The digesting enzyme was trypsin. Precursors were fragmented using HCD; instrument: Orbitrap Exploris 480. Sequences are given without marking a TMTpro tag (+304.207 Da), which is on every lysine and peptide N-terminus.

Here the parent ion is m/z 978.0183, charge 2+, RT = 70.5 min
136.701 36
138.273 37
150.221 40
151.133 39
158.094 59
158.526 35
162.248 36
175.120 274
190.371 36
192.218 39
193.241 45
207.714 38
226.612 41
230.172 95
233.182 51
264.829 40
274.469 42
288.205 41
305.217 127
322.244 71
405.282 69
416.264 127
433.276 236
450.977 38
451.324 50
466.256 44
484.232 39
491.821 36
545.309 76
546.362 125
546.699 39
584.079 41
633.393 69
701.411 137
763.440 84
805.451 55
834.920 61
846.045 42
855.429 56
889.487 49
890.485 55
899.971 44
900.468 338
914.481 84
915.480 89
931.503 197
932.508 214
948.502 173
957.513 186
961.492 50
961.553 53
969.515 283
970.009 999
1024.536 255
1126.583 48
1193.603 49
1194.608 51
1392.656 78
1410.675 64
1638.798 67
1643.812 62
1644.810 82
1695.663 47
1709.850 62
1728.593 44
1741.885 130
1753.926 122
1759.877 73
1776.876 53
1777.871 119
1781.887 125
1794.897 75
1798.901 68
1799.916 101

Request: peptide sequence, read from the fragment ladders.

Since the precursor at m/z 978.0183 has charge 2+, its neutral mass is 1954.022 Da.

y ladder, starting at 19.018 for water plus a proton, read from the C-terminus:
y1 175.120: +156.102 = R
y2 288.205: +113.085 = L/I
y3 416.264: +128.059 = Q
y4 545.309: +129.045 = E
y5 701.411: +156.102 = R
y7 931.503: +230.092 = possibly E + T, or M + V (order not shown)
y9 1193.603: +262.100 = possibly D + F, or M + M (order not shown)
MH+ - last y ion: 761.43 = an unresolved gap

b series from the N-terminal end, starting value H+ (1.007):
b1 433.276: +432.269 = Q with the terminal +304.21
b2 546.362: +113.086 = L/I
b3 633.393: +87.031 = S
b ion 1024.536: +391.143 = an unresolved gap

Between the cleavages of b 633.393 and y 1193.603, by the precursor mass: 129.04 = E

Putting the steps together: QLSE(262.100 Da)(230.092 Da)REQLR. This is not a full sequence. L is written for L/I.

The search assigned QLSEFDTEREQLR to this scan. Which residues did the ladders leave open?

262.100: FD, 262.095 by calculation
230.092: TE, 230.090 by calculation
The whole peptide comes to 1954.008 Da, against 1954.022 measured.

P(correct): 99%
Annotation: 969.515 -> parent-NH3^2+, 175.120 -> y(1), 1024.536 -> b(6), 433.276 -> b(1), 932.508 -> y(7) iso1, 931.503 -> y(7), 701.411 -> y(5), 305.217 -> intact tag, 416.264 -> y(3), 546.362 -> b(2), 915.480 -> y(7)-NH3 iso1, 914.481 -> y(7)-NH3, 1392.656 -> y(11)-NH3, 545.309 -> y(4), 405.282 -> a(1), 633.393 -> b(3), 158.094 -> y(1)-NH3, 1194.608 -> y(9) iso1, 1193.603 -> y(9), 466.256 -> y(7)^2+, 288.205 -> y(2)